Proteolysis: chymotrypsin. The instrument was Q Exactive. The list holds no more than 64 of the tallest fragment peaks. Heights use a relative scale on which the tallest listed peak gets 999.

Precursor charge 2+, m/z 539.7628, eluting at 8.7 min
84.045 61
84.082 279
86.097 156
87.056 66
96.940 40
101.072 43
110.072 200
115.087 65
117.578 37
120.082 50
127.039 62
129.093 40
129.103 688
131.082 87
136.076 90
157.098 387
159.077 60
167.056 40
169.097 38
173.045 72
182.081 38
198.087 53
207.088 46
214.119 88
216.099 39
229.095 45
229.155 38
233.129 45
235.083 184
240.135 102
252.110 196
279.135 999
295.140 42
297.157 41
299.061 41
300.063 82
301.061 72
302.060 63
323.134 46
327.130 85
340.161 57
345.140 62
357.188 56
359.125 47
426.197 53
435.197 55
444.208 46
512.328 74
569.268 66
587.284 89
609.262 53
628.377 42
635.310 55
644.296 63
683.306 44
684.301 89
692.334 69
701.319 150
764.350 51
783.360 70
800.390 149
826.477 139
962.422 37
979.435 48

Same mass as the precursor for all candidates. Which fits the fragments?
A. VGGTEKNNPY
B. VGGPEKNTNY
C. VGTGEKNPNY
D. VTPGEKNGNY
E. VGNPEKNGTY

Candidate A.

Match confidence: 99%
Ions assigned: 182.081 [y1], 279.135 [y2], 635.310 [y5], 764.350 [y6], 157.098 [b2], 214.119 [b3], 444.208 [b5], 800.390 [b8], 962.422 [y9-NH3], 297.157 [b4-H2O], 426.197 [b5-H2O], 783.360 [b8-NH3], 129.103 [a2], 131.082 [int. GT-CO], 159.077 [int. GT], 198.087 [int. GGT-H2O], 216.099 [int. GGT], 229.095 [int. NN], 345.140 [int. GGTE], 357.188 [int. KNN], 84.045 [immonium E-H2O], 84.082 [immonium K-NH3], 87.056 [immonium N], 136.076 [immonium Y]